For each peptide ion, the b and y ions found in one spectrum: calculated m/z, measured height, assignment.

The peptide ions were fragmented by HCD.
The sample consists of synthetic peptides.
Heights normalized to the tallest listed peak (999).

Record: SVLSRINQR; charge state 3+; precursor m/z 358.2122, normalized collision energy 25
<pre>
175.119	12 y1
187.108	51 b2
300.192	2 b3
303.178	2 y2
343.706	4 y5++
387.222	109 y6++
387.224	109 b4
417.220	5 y3
443.764	999 y7++
493.299	40 y8++
530.305	9 y4
</pre>

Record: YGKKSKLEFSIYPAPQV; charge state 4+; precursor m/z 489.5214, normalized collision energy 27
<pre>
118.086	238 y1
246.145	16 y2
343.198	480 y3
414.235	35 y4
482.266	32 b12+++
511.287	253 y5
514.617	40 b13+++
541.306	84 b9++
584.822	354 b10++
641.364	999 b11++
722.895	309 b12++
806.940	238 b14++
934.536	24 b8
1081.604	22 b9
</pre>

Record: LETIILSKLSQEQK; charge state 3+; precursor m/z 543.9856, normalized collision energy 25
<pre>
147.113	10 y1
243.134	220 b2
275.171	18 y2
344.182	39 b3
430.745	10 y7++
457.266	22 b4
474.261	29 y8++
530.803	84 y9++
570.350	4 b5
587.346	234 y10++
619.305	40 y5
643.888	131 y11++
694.411	999 y12++
732.389	33 y6
758.933	266 y13++
860.484	13 y7
947.516	35 y8
1060.600	28 y9
1173.684	15 y10
</pre>

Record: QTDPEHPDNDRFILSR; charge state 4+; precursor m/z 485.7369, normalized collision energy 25
<pre>
175.119	30 y1
230.114	14 b2
345.140	10 b3
375.235	14 y3
396.248	28 y6++
411.551	152 y10+++
457.237	126 y11+++
488.319	10 y4
500.251	57 y12+++
510.783	47 y8++
532.602	999 y13+++
568.296	11 y9++
570.945	334 y14+++
604.627	91 y15+++
616.823	446 y10++
685.352	98 y11++
749.873	20 y12++
798.400	27 y13++
</pre>

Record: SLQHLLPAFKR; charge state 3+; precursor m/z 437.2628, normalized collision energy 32
<pre>
175.119	238 y1
201.123	80 b2
225.645	29 y3++
233.624	11 b4++
261.163	13 y4++
290.166	14 b5++
303.214	79 y2
309.690	421 y5++
329.182	20 b3
346.708	10 b6++
366.232	19 y6++
395.235	9 b7++
422.774	7 y7++
450.282	289 y3
466.241	222 b4
491.303	111 y8++
504.287	29 b9++
521.319	384 y4
555.333	12 y9++
579.325	324 b5
611.875	7 y10++
618.372	999 y5
692.409	127 b6
731.456	169 y6
789.462	4 b7
844.540	137 y7
860.499	3 b8
981.599	8 y8
</pre>

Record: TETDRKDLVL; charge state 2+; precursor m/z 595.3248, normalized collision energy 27
<pre>
132.102	166 y1
231.098	415 b2
231.170	151 y2
423.701	83 b7++
447.172	79 b4
480.243	167 b8++
529.777	999 b9++
544.801	110 y9++
603.273	70 b5
731.368	150 b6
743.477	83 y6
846.395	242 b7
</pre>

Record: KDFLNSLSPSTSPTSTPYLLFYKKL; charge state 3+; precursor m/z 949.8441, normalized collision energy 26
<pre>
132.102	69 y1
244.129	175 b2
260.197	338 y2
388.292	192 y3
504.282	141 b4
551.355	245 y4
592.858	504 y9++
639.322	95 b12++
643.381	133 y10++
686.897	141 y11++
698.424	388 y5
705.357	119 b6
785.948	999 y13++
818.441	455 b7
829.464	185 y14++
832.412	149 b16++
905.473	837 b8
972.030	403 y17++
1015.546	341 y18++
1075.554	137 b20++
1089.557	179 b10
1172.625	369 y21++
1184.708	767 y9
1190.605	229 b11
1230.620	129 b22++
1277.637	435 b12
1570.888	119 y13
</pre>

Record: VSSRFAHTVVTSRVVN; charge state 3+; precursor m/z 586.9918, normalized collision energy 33
<pre>
133.061	826 y1
187.108	43 b2
232.129	32 y2
393.206	587 b7++
430.241	76 b4
443.730	921 b8++
487.299	45 y4
493.264	254 b9++
542.799	100 b10++
574.331	150 y5
591.833	36 y11++
593.322	38 b11++
648.346	335 b6
675.378	660 y6
714.889	55 b13++
764.423	63 b14++
774.447	999 y7
785.405	250 b7
786.934	39 y14++
813.957	110 b15++
830.450	175 y15++
873.515	368 y8
886.453	37 b8
974.563	168 y9
</pre>

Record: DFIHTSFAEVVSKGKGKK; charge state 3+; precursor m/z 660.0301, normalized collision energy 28
<pre>
147.113	646 y1
263.103	511 b2
275.208	114 y2
332.229	97 y3
366.740	183 y7++
376.187	67 b3
416.274	130 y8++
465.808	253 y9++
513.246	270 b4
517.346	269 y5
524.740	126 b9++
574.275	100 b10++
614.293	104 b5
645.441	77 y6
682.898	272 y13++
732.473	418 y7
733.422	740 y14++
801.952	999 y15++
831.541	225 y8
858.494	285 y16++
916.489	305 b17++
919.431	148 b8
930.609	99 y9
1048.473	359 b9
1147.542	181 b10
</pre>

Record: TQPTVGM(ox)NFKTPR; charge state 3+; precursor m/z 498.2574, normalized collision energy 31
<pre>
175.119	103 y1
230.114	371 b2
272.172	95 y2
373.219	93 y3
455.234	18 y7++
483.745	135 y8++
533.279	176 y9++
583.803	196 y10++
584.304	88 b6
632.329	999 y11++
648.383	30 y5
762.426	39 y6
909.461	15 y7
966.483	83 y8
1065.551	34 y9
1166.599	11 y10
</pre>

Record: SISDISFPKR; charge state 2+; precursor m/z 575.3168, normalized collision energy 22
<pre>
175.119	84 y1
201.123	475 b2
288.155	95 b3
374.229	40 y6++
400.267	211 y3
403.182	253 b4
431.743	76 y7++
475.259	999 y8++
516.266	107 b5
531.801	44 y9++
547.335	159 y4
603.298	54 b6
634.367	627 y5
747.451	172 y6
750.367	23 b7
862.478	111 y7
949.510	725 y8
975.515	10 b9
</pre>